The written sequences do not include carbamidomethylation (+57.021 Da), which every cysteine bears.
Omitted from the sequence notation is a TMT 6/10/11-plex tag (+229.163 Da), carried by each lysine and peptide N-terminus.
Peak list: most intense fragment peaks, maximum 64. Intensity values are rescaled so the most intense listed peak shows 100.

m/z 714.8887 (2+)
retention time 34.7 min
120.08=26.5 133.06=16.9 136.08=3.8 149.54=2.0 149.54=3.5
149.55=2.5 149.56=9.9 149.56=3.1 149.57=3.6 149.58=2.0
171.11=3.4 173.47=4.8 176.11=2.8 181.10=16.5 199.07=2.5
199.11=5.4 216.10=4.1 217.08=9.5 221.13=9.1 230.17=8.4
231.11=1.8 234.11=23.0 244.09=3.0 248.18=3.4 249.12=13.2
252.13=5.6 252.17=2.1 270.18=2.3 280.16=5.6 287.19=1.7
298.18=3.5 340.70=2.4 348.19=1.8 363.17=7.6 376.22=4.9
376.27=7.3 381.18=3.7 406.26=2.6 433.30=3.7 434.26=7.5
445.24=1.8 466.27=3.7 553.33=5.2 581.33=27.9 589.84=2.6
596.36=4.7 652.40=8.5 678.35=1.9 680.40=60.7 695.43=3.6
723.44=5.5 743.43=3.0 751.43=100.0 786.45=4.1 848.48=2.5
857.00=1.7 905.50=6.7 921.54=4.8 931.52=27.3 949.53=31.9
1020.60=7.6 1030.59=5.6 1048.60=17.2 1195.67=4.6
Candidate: GFFVAPTVFTN
Probability: 0.99
Alternatives: -
Modified residues: only the fixed ones | Calculated mass: 1427.7652 Da | Precursor error: -1.6 ppm | Matched intensity: 82% | Cleavages seen: 10 of 10 | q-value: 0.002 | Protein match: aldehyde dehydrogenase (NAD(+)) (CTHT_0024230, G0S5B6) | Location: 378-388 | Termini: one end was not made by the enzyme | Stretches of unproven order: none
Ion assignments:
751.43  b5
680.40  b4
949.53  b7
581.33  b3
931.52  b7-H2O
120.08  immonium F
234.11  y2
1048.60  b8
133.06  y1
181.10  int. PT-H2O
249.12  int. FT
217.08  y2-NH3
221.13  int. FT-CO
652.40  a4
230.17  cleaved tag
1020.60  a8
363.17  y3-H2O
434.26  b2
280.16  int. PTV-H2O
1030.59  b8-H2O
723.44  a5
199.11  int. PT
553.33  a3
921.54  a7
1195.67  b9
216.10  y2-H2O
381.18  y3
298.18  int. PTV
171.11  int. VA
406.26  a2
848.48  b6
678.35  y6
231.11  int. FT-H2O
348.19  int. TVF
445.24  int. PTVF
287.19  b1

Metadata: The analysed material came from Thermochaetoides thermophila. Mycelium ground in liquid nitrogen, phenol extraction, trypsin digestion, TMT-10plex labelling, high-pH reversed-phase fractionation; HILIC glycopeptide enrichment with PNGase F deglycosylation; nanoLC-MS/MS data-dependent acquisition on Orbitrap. Sample details: strain: CGMCC 3.17990; material: mycelium; medium: CCM medium; time: 3 days growth; temperature: 30, 50 and 55 °C mixed in one TMT set; fraction: 8. Protein cleavage by trypsin. Spectra were acquired by HCD fragmentation; the instrument was Q Exactive Plus.